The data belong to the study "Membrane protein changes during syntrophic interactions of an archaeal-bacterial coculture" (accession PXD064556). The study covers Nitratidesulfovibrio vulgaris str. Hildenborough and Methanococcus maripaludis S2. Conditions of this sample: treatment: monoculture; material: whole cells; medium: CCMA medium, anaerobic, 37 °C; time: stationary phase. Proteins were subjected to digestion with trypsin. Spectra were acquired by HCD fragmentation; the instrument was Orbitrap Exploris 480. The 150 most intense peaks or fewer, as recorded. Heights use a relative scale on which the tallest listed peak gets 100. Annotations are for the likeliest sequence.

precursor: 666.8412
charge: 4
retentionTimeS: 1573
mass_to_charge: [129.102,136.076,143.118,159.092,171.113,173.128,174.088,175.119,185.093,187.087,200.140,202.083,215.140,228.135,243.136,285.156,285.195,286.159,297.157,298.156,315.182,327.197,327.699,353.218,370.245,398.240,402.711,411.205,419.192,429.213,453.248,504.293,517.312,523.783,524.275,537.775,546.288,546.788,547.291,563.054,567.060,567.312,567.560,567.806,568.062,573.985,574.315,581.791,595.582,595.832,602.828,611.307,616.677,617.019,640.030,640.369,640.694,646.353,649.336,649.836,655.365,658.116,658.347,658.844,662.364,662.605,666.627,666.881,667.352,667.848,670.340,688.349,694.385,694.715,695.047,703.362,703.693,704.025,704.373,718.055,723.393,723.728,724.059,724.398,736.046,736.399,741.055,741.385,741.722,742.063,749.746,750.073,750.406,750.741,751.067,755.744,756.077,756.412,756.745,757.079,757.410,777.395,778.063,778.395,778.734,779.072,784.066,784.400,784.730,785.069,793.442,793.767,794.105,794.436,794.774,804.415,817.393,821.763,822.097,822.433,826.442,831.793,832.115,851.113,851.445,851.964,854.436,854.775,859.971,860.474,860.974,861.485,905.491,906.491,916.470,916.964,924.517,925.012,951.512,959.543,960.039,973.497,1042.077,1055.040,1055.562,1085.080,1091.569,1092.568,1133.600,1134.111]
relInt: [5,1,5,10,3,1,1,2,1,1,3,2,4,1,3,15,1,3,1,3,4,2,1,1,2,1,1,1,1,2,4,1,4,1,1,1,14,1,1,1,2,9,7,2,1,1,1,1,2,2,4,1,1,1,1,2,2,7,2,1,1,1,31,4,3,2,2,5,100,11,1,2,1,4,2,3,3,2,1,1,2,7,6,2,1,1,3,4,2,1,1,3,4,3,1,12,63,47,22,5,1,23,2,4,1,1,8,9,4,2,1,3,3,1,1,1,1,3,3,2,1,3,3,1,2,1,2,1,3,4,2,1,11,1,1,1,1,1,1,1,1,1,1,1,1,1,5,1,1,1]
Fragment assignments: {"136.076": "Imm-Y", "174.088": "a2", "175.119": "y1", "202.083": "b2", "297.157": "b3-H2O", "402.711": "y6 2+", "504.293": "y4", "524.275": "y8 2+", "581.791": "y9 2+", "611.307": "y15 3+", "649.336": "y5-H2O", "694.385": "b12 2+", "703.362": "y17 3+", "703.693": "y17 3+ M+1", "704.025": "y17 3+ M+2", "741.055": "y18 3+", "741.385": "y18 3+ M+1", "741.722": "y18 3+ M+2", "742.063": "y18 3+ M+3", "784.066": "y19 3+", "784.400": "y19 3+ M+1", "784.730": "y19 3+ M+2", "785.069": "y19 3+ M+3", "804.415": "y6", "821.763": "y20 3+", "822.097": "y20 3+ M+1", "822.433": "y20 3+ M+2", "916.470": "y15 2+", "916.964": "y15 2+ M+1"}
Top candidate: NSIELYLGLRVEDDKDHYSNKR 0.90
PTMs: none; Mass error: +2.0 ppm; Bonds covered: 11 of 21; Source protein: DNA-directed RNA polymerase (rpoB2, Q6LXJ0); Residues: 322-343; Protein's organism: Methanococcus maripaludis; Observed mass: 2663.336 Da; Order taken from the database: N1-S2, Y6-L7, G8-E12, K15-D16, H17-Y18, S19-K21
Apparently also in the isolation window: ELWKMETQLR [z=2] - b2 243.136, b3 429.213, y4 517.312, y5 646.353, b5 688.349, y6 777.395, b6 817.393, y7 905.491, y8 1091.569